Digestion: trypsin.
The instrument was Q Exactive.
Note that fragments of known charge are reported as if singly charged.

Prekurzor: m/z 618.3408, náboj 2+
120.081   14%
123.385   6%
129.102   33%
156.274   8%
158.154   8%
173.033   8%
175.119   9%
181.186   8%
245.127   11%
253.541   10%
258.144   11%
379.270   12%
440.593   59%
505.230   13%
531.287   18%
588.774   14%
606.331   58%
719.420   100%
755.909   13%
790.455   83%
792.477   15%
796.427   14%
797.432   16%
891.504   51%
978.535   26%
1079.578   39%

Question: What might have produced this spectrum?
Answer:
* GVTSTAINAFVR (almost certain, 99%)

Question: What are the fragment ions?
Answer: {"y1": 175.119, "y5": 606.331, "y6": 719.420, "y7": 790.455, "y8": 891.504, "y9": 978.535, "y10": 1079.578, "b3": 258.144, "y10-H2O²⁺": 531.287, "a2": 129.102, "immonium F": 120.081}

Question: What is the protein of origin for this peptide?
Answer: Glutamine--tRNA ligase, cytoplasmic (OVA9, Q8W4F3), residues 538 to 549; number of other genes with the same peptide: 1.

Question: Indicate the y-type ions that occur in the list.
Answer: y1, y5, y6, y7, y8, y9 and y10.

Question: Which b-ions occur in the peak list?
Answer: b3.

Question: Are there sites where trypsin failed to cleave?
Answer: None.